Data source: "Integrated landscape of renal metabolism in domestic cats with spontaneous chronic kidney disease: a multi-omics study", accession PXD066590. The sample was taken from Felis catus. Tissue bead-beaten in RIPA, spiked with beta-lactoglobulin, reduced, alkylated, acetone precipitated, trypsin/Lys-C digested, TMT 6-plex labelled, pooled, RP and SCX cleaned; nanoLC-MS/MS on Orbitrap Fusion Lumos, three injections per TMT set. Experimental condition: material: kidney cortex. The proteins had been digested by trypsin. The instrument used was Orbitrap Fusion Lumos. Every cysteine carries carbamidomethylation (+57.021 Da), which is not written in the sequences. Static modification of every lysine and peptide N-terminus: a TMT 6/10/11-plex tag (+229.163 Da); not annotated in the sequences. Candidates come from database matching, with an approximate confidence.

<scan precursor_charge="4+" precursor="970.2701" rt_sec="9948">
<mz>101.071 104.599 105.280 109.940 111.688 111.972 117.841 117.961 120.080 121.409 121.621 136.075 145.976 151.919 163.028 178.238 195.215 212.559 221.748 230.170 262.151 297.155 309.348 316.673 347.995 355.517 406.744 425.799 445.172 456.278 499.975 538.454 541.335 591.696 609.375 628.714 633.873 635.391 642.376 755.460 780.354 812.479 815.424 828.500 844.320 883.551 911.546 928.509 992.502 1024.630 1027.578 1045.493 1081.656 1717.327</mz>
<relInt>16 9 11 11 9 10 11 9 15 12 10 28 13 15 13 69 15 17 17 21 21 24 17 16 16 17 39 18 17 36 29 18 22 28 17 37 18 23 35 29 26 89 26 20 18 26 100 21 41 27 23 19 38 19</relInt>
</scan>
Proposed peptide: QLGNLGVLGITAPAQYGGSGLGYLEQVLVM(ox)EEISR (high, 90%)
Modified residues: oxidation on M30
Calculated mass: 3877.0498 Da
Bonds covered: 9 of 34
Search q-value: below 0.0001
Protein match: Isovaleryl-CoA dehydrogenase, mitochondrial (IVD, A0ABI7Y7Z3)
Protein positions: 89-123
Species: Felis catus
Neutral mass: 3877.051 Da
Order not shown by the fragments: Q1-N4, I10-V27, L28-V29, M30-I33, S34-R35
Peak assignments: imm(Q) = 101.071; imm(Y) = 136.075; cleaved tag = 230.170; y2 = 262.151; internal PAQ = 297.155; b4 = 642.376; b5 = 755.460; y6 = 780.354; b6 = 812.479; y7-CH4SO = 815.424; a7 = 883.551; b7 = 911.546; y8-CH4SO = 928.509; y8 = 992.502; b8 = 1024.630; y9-CH4SO = 1027.578; b9 = 1081.656